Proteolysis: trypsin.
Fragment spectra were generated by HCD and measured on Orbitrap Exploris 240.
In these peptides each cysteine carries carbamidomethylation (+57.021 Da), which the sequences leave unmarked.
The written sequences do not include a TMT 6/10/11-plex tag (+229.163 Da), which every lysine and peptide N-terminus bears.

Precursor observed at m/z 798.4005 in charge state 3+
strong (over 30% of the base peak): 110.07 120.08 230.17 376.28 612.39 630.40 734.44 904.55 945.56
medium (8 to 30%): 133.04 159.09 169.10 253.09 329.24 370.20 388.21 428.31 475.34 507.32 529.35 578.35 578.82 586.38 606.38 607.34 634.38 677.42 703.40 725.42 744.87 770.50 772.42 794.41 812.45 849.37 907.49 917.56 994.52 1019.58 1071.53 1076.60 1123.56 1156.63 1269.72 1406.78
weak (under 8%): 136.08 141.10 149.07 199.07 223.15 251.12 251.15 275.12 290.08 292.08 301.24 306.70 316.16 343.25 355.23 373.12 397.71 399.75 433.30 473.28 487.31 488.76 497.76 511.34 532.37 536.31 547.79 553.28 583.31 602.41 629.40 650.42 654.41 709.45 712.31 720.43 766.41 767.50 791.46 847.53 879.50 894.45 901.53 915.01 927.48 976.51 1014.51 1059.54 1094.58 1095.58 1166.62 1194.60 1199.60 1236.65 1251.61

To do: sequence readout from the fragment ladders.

The 3+ precursor at m/z 798.4005 corresponds to a neutral mass of 2392.180 Da.

With water plus a proton (19.018) as the starting point, the y ladder from the C-terminus reads:
y1 376.28: +357.26 = K(+229.16)
y2 507.32: +131.04 = M
y3 578.35: +71.03 = A
y4 725.42: +147.07 = F
y5 812.45: +87.03 = S
y6 927.48: +115.03 = D
y7 1014.51: +87.03 = S
y8 1071.53: +57.02 = G
y? 1199.60: +128.07 = maybe Q, or A + G; order not shown
Gap from the last y ion to MH+: 1193.59 = a stretch that the mass alone does not identify

Start at 1.007 (a proton) and follow the b series from the N-terminus:
b1 343.25: +342.24 = L/I with the terminal +229.16
b3 487.31: +144.06 = maybe G + S; order not shown
b4 634.38: +147.07 = F
b5 794.41: +160.03 = C(+57.02)
b6 907.49: +113.08 = L/I
b7 994.52: +87.03 = S
b8 1123.56: +129.04 = E
b9 1194.60: +71.04 = A
b10 1251.61: +57.01 = G

Between the cleavages of b 1251.61 and y 1071.53, by the precursor mass: 71.05 = A

Combined: L[144.06]FCLSEAGAGSDSFAMK. These steps give only the mass of each gap. Read L as L or I.

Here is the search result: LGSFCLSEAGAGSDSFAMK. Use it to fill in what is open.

GS accounts for the 144.06 gap (calc. 144.053).
The whole peptide comes to 2392.181 Da, against 2392.180 measured.

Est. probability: 99%
Ions assigned: 376.28 [y1], 507.32 [y2], 578.35 [y3], 725.42 [y4], 812.45 [y5], 927.48 [y6], 1014.51 [y7], 1071.53 [y8], 1199.60 [y10], 343.25 [b1], 487.31 [b3], 634.38 [b4], 794.41 [b5], 907.49 [b6], 994.52 [b7], 1123.56 [b8], 1194.60 [b9], 1251.61 [b10], 976.51 [b7-H2O], 606.38 [a4], 766.41 [a5], 879.50 [a6], 120.08 [Imm-F], 133.04 [Imm-C(cam)], 230.17 [intact tag]